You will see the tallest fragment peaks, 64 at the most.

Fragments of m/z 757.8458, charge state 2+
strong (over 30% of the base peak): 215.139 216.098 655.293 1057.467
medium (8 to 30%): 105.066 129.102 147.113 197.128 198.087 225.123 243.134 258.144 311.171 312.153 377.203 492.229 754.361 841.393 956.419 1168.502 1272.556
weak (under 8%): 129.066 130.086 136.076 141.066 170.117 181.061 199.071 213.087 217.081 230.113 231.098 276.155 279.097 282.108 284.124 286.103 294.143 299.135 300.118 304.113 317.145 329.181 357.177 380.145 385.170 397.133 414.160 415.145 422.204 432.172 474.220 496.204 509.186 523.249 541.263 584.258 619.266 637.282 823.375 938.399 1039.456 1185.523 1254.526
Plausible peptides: {"ELSQTDSVYDTEK": "high"}
PTMs: none; Theoretical neutral mass: 1513.6784 Da; Bond coverage: 11 of 12; Measured neutral mass: 1513.677 Da
Peak identities:
y1	147.113
y2	276.155
y3	377.203
y4	492.229
y5	655.293
y6	754.361
y7	841.393
y8	956.419
y9	1057.467
y10	1185.523
y11	1272.556
b2	243.134
y1-H2O	129.102
y1-NH3	130.086
y2-H2O	258.144
y4-H2O	474.220
y5-H2O	637.282
y7-H2O	823.375
y9-H2O	1039.456
y10-NH3	1168.502
y10-H2O(2+)	584.258
b2-H2O	225.123
b3-H2O	312.153
b5-H2O	541.263
a2	215.139
internal SQ-H2O	198.087
internal TD-H2O	199.071
internal TE-H2O	213.087
internal SQ	216.098
internal TD	217.081
internal QT	230.113
internal TE	231.098
internal YD	279.097
internal TDS-H2O	286.103
internal SQT-H2O	299.135
internal TDS	304.113
internal LSQ-H2O	311.171
internal SQT	317.145
internal LSQ	329.181
internal YDT	380.145
internal SQTD	432.172
internal YDTE	509.186
imm Y	136.076

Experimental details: The sample comes from Glycine max. The sample: material: leaf; setting: growth chamber, vermiculite; time: 28 days after planting. For digestion, trypsin was used. Data were collected on Q Exactive HF.